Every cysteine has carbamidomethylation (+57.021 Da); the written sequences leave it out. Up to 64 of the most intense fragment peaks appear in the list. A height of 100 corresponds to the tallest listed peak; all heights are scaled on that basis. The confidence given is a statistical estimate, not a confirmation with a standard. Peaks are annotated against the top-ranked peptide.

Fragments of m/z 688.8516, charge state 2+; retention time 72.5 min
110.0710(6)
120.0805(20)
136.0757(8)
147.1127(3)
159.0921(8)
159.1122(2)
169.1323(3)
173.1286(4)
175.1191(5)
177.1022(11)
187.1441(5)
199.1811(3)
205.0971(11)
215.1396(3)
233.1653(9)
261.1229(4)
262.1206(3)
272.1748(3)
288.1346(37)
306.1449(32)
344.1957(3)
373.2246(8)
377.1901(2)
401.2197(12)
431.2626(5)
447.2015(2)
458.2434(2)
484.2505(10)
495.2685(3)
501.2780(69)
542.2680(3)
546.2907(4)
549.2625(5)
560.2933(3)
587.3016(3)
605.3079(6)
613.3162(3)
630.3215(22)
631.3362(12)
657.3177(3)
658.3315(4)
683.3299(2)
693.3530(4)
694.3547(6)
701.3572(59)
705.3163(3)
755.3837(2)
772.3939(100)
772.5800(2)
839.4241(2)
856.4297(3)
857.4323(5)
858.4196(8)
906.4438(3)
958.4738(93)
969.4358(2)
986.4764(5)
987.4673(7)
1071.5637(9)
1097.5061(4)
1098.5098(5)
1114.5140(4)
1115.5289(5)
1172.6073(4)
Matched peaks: 175.1191 is y1 | 501.2780 is y5 | 630.3215 is y6 | 701.3572 is y7 | 772.3939 is y8 | 958.4738 is y9 | 1071.5637 is y10 | 1172.6073 is y11 | 205.0971 is b2 | 306.1449 is b3 | 605.3079 is b5 | 484.2505 is y5-17 | 288.1346 is b3-18 | 401.2197 is b4-18 | 587.3016 is b5-18 | 658.3315 is b6-18 | 858.4196 is b8-18 | 177.1022 is a2 | 187.1441 is int. TL-28 | 215.1396 is int. TL | 120.0805 is F immonium | 159.0921 is W immonium
Best hit: GFTLWAAEPGATR [99%]
Elemental formula: C63H93N17O18; Calculated monoisotopic mass: 1375.6884 Da; Explained intensity: 76%; Backbone bonds with an ion: 8 of 12; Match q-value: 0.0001; Protein: Alpha-1-syntrophin (Snta1, A0A8J8Y1B9); Protein positions: 427-439; Order taken from the database: G1-F2, P9-T12

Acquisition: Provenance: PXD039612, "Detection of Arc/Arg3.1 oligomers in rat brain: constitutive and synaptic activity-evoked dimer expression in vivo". The sample was taken from Rattus norvegicus. Peptides were produced with trypsin as the protease. Mass spectrometer Orbitrap Exploris 480, fragmentation HCD.